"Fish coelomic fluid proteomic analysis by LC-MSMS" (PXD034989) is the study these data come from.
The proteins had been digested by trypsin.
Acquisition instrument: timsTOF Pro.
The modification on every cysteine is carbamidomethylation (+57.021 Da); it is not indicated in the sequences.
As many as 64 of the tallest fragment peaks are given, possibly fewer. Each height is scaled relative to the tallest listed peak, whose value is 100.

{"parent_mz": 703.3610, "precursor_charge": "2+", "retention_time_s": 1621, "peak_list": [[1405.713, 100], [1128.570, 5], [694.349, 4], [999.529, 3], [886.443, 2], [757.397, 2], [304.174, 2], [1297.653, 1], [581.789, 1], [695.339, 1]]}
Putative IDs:
- FRPNIEEIEMK	0.90
Mods: none | Calculated monoisotopic mass: 1404.7071 Da | Explained intensity: 97% | Bonds covered: 5 of 10 | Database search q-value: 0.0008 | Observed mass: 1404.707 Da
Labelled peaks:
| m/z | ion |
|---|---|
| 1405.713 | prec |
| 1128.570 | b(9) |
| 694.349 | prec-H2O^2+ |
| 999.529 | b(8) |
| 886.443 | b(7) |
| 757.397 | b(6) |
| 304.174 | b(2) |